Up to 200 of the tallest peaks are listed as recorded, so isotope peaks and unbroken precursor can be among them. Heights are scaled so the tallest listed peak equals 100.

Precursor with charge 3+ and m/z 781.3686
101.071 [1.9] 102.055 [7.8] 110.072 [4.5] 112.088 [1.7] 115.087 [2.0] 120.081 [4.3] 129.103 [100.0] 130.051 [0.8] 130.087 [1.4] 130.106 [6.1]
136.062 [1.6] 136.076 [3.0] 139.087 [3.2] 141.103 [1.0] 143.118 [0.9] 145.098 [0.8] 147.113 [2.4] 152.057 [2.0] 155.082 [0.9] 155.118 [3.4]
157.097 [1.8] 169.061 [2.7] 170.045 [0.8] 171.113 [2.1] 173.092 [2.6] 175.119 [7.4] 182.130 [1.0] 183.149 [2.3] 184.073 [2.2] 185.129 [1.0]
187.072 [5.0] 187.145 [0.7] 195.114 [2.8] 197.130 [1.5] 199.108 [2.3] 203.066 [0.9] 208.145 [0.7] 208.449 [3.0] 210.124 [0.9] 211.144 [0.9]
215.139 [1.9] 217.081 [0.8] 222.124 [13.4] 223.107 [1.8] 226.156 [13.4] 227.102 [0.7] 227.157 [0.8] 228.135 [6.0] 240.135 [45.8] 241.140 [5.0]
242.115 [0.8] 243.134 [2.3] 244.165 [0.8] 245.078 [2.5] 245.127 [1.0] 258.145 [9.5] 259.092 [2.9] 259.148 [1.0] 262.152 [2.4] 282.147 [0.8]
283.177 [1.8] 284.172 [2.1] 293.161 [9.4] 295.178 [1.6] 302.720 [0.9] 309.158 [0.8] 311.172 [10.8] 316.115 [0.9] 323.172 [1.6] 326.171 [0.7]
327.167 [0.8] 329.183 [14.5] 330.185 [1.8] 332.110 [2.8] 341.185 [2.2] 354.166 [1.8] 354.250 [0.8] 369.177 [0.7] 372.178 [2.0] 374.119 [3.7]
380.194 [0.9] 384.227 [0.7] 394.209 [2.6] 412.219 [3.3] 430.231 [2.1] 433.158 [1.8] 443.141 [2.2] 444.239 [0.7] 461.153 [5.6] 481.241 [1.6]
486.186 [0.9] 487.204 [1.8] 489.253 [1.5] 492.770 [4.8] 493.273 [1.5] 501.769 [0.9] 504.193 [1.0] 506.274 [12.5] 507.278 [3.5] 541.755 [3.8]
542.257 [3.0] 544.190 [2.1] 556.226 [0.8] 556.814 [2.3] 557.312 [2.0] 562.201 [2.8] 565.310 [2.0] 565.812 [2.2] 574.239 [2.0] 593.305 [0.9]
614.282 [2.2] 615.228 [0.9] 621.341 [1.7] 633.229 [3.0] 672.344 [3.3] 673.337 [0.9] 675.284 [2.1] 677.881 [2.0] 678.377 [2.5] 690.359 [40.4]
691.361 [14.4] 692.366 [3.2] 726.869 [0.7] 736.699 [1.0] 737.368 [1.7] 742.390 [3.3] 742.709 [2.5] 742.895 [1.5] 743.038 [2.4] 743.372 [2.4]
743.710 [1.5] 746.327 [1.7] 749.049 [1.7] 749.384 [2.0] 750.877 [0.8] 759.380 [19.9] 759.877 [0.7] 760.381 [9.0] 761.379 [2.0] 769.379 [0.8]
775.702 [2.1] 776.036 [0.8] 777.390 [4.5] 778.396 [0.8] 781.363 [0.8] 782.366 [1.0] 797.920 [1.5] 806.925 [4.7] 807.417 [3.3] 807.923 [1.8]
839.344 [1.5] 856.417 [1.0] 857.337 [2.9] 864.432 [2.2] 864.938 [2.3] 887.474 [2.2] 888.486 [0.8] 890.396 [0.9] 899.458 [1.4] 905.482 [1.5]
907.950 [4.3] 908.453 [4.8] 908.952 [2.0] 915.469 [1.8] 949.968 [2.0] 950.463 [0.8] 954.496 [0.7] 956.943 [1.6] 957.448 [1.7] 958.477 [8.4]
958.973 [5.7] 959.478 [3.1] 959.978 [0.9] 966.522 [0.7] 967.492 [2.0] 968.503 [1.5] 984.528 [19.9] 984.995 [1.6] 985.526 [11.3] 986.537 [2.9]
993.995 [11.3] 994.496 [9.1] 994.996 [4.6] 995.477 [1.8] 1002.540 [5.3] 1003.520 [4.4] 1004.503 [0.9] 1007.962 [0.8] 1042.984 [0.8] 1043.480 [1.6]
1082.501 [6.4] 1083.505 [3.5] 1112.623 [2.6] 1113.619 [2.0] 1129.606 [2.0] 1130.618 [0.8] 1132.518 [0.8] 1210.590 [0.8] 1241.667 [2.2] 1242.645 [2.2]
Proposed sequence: EKATSDEEIEKPKS(ph)PSPFSR [0.98]
Modified residues: phosphorylation on S14
Explained intensity: 58%
Cleavages seen: 11 of 19
Protein: PH domain-containing protein (NCU00935, Q7SFB2)
Protein positions: 477-496
Protein's organism: Neurospora crassa
Measured neutral mass: 2341.084 Da
Order not shown by the fragments: E1-K2, S5-E8, I9-E10, P12-S14, P17-F18
Peak assignments: 102.055 -> a1; 112.088 -> imm R-NH3; 120.081 -> imm F; 145.098 -> internal AT-CO; 155.082 -> internal AT-H2O; 173.092 -> internal AT; 175.119 -> y1; 203.066 -> internal SD; 215.139 -> internal EI-CO; 217.081 -> internal DE-CO; 226.156 -> internal KP; 227.157 -> internal KP 13C; 240.135 -> b2-H2O; 241.140 -> b2-H2O 13C; 243.134 -> internal EI; 245.078 -> internal DE; 245.127 -> y2-NH3; 258.145 -> b2; 259.092 -> internal EE; 259.148 -> b2 13C; 262.152 -> y2; 282.147 -> internal PSP; 311.172 -> b3-H2O; 329.183 -> b3; 330.185 -> b3 13C; 332.110 -> internal SDE; 354.166 -> internal EEI-H2O; 354.250 -> internal KPK; 372.178 -> internal EEI; 374.119 -> internal DEE; 380.194 -> y7-H3PO4^2+; 412.219 -> b4-H2O; 430.231 -> b4; 433.158 -> internal TSDE; 444.239 -> y8-H3PO4^2+; 461.153 -> internal SDEE; 487.204 -> internal DEEI; 492.770 -> y9-H3PO4^2+; 493.273 -> y9-H3PO4^2+ 13C; 506.274 -> y4; 507.278 -> y4 13C; 541.755 -> y9^2+; 542.257 -> y9^2+ 13C; 556.814 -> y10-H3PO4^2+; 557.312 -> y10-H3PO4^2+ 13C; 593.305 -> y5; 614.282 -> b6-H2O; 621.341 -> y11-H3PO4^2+; 672.344 -> y6-H2O; 673.337 -> y6-NH3; 677.881 -> y12-H3PO4^2+; 678.377 -> y12-H3PO4^2+ 13C; 690.359 -> y6; 691.361 -> y6 13C; 692.366 -> y6 13C2; 726.869 -> y12^2+; 759.380 -> y7-H3PO4; 760.381 -> y7-H3PO4 13C; 761.379 -> y7-H3PO4 13C2; 775.702 -> p-NH3^3+; 776.036 -> p-NH3^3+ 13C; 806.925 -> y14-H3PO4^2+; 839.344 -> y7-H2O; 864.432 -> y15-H3PO4^2+; 864.938 -> y15-H3PO4^2+ 13C; 887.474 -> y8-H3PO4; 907.950 -> y16-H3PO4^2+; 908.453 -> y16-H3PO4^2+ 13C; 908.952 -> y16-H3PO4^2+ 13C2; 956.943 -> y16^2+; 957.448 -> y16^2+ 13C; 958.477 -> y17-H3PO4^2+; 958.973 -> y17-H3PO4^2+ 13C; 959.478 -> y17-H3PO4^2+ 13C2; 959.978 -> y17-H3PO4^2+ 13C3; 984.528 -> y9-H3PO4; 985.526 -> y9-H3PO4 13C; 986.537 -> y9-H3PO4 13C2; 993.995 -> y18-H3PO4^2+; 994.496 -> y18-H3PO4^2+ 13C; 994.996 -> y18-H3PO4^2+ 13C2; 1042.984 -> y18^2+; 1043.480 -> y18^2+ 13C; 1082.501 -> y9; 1083.505 -> y9 13C; 1112.623 -> y10-H3PO4; 1113.619 -> y10-H3PO4 13C; 1210.590 -> y10; 1241.667 -> y11-H3PO4

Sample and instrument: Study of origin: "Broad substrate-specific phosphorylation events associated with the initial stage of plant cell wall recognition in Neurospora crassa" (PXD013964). Source organism: Neurospora crassa. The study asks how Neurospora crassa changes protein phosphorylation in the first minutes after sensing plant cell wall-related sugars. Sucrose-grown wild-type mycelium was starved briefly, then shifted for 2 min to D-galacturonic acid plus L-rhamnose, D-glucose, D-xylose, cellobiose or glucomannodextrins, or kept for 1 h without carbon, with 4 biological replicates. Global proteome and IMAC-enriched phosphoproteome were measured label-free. Sample conditions: strain: FGSC 2489; genotype: wild type; medium: Vogel's salts, pre-grown on 2% sucrose; treatment: D-galacturonic acid + L-rhamnose; dose: 1 mM each; time: 2 minute; extract: IMAC phosphopeptide enrichment. The proteins underwent trypsin digestion. Data were collected on Q Exactive.